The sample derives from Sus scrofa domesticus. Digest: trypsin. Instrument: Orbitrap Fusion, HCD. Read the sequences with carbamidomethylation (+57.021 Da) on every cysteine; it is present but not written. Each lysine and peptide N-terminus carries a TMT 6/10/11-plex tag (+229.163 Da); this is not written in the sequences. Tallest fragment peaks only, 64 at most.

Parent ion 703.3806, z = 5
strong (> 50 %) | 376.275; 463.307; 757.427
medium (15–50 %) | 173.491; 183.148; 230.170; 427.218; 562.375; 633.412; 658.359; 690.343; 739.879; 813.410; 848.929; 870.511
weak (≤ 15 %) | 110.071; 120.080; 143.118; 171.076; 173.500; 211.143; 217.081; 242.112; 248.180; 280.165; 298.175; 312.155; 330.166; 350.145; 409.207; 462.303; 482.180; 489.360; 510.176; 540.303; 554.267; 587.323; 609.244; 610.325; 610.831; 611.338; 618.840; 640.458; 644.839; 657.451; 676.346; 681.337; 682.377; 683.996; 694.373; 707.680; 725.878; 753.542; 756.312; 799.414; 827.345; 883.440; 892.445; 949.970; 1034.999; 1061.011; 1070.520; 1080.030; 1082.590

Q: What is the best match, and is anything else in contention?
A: EVEAVIPDHCVFASNTSALPISEIAAVSK - 0.99

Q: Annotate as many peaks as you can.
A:
imm. H 110.071
imm. F 120.080
internal IP-CO 183.148
internal IP 211.143
internal SE 217.081
whole tag 230.170
internal PIS-H2O 280.165
internal PIS 298.175
internal ISE-H2O 312.155
internal ISE 330.166
internal PDH 350.145
y1+ 376.275
internal PISE 427.218
y2+ 463.307
internal PDHC 510.176
internal PISEI 540.303
y3+ 562.375
b3+ 587.323
internal PDHCV 609.244
b9++ 610.325
internal PISEIA 611.338
y4+ 633.412
b4+ 658.359
b10-H2O++ 681.337
b10++ 690.343
b11++ 739.879
internal PDHCVF 756.312
b5+ 757.427
b12++ 813.410
b13++ 848.929
b6+ 870.511
b14-H2O++ 883.440
b14++ 892.445
b17-NH3++ 1034.999
b18-NH3++ 1070.520
b8+ 1082.590